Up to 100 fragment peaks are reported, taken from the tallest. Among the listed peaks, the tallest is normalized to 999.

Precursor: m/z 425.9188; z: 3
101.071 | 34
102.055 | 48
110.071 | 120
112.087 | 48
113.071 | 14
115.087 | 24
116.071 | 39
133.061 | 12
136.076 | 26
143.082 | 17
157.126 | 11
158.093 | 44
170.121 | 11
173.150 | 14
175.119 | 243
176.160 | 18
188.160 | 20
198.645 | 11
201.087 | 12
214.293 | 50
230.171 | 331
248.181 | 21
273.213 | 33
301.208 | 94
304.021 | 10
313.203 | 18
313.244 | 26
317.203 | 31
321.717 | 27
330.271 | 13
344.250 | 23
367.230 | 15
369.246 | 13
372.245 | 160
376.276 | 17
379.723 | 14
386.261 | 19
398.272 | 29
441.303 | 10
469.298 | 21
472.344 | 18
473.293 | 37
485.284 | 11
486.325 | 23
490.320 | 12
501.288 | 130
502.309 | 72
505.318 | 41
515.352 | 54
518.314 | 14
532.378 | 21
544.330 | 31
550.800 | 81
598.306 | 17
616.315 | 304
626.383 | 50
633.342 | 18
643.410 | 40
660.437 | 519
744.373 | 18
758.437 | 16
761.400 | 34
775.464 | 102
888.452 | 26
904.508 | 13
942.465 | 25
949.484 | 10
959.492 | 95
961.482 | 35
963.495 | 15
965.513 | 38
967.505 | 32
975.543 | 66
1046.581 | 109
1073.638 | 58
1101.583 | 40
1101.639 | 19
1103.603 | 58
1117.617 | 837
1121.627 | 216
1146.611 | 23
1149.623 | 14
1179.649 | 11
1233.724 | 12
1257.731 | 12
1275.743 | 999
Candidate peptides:
1. [TMT6plex]-AAEDQK[TMT6plex]R - 0.99
Modifications: a TMT 6/10/11-plex tag on the N-terminus and a TMT 6/10/11-plex tag on K6
Theoretical neutral mass: 1274.7348 Da
Explained intensity: 56%
Backbone bonds with an ion: 6 of 6
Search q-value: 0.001
Protein match: Nucleolar transcription factor 1 (UBTF, P17480)
Precursor neutral mass: 1274.735 Da
Fragment matches: 175.119 -> y1 | 532.378 -> y2 | 660.437 -> y3 | 775.464 -> y4 | 904.508 -> y5 | 975.543 -> y6 | 301.208 -> b1 | 372.245 -> b2 | 501.288 -> b3 | 616.315 -> b4 | 744.373 -> b5 | 1101.639 -> b6 | 158.093 -> y1-NH3 | 515.352 -> y2-NH3 | 643.410 -> y3-NH3 | 758.437 -> y4-NH3 | 379.723 -> y4-NH3^2 | 598.306 -> b4-H2O | 273.213 -> a1 | 344.250 -> a2 | 473.293 -> a3 | 1073.638 -> a6 | 1275.743 -> p | 101.071 -> immonium Q | 102.055 -> immonium E | 112.087 -> immonium R-NH3 | 230.171 -> intact tag

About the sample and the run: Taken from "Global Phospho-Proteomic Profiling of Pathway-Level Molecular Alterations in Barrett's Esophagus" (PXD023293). The sample originates from Homo sapiens. Conditions of this sample: material: esophageal biopsy; multiplexed: Barrett's esophagus, paired adjacent normal and non-Barrett's control biopsies. Digestion was done with trypsin. MS used: Q Exactive HF-X. The peak lists were processed by MaxQuant, which moves fragments of known charge to their 1+ m/z.